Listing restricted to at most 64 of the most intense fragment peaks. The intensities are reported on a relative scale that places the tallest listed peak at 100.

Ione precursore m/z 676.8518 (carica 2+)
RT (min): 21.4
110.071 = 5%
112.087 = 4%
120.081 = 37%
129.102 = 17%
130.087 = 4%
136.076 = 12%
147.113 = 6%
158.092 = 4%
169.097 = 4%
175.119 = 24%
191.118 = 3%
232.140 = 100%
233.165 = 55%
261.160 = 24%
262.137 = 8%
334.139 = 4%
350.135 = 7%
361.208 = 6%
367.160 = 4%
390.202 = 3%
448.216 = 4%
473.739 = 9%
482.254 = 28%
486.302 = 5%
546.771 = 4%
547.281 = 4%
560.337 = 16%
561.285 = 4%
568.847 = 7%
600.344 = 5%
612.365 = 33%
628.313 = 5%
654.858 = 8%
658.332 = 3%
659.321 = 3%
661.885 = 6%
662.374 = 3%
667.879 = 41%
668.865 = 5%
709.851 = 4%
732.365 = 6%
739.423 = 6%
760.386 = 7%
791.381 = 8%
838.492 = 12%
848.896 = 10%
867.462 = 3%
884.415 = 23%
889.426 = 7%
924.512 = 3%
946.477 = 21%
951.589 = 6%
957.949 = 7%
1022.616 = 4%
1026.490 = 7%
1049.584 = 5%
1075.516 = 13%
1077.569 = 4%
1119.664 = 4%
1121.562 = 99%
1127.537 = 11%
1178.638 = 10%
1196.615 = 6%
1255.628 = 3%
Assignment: FIEPYRVTDGR
Estimated confidence: firm
Lower-ranked matches: none found
Molecular formula: C61H93N17O18; Share of listed intensity explained: 56%; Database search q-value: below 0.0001; Precursor neutral mass: 1351.689 Da
Peak labels:
y2: 232.140
b9: 1121.562
a2: 233.165
immonium F: 120.081
y8^2: 482.254
y1: 175.119
b2: 261.160
y8-17: 946.477
y9-17: 1075.516
immonium Y: 136.076
y8-17^2: 473.739
int PYRVTD: 732.365
immonium R-17: 112.087
b9^2: 561.285
y9^2: 546.771
y5: 547.281
y4: 448.216
y1-17: 158.092
b3: 390.202

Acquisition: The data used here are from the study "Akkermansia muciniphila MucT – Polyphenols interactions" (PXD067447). Organism: Akkermansia muciniphila ATCC BAA-835. Sample conditions: strain: MucT (ATCC BAA-835); material: cells; medium: basal medium; treatment: vehicle control; time: 21 h. For digestion, trypsin was used. How were the spectra acquired? On Orbitrap Exploris 480, using HCD.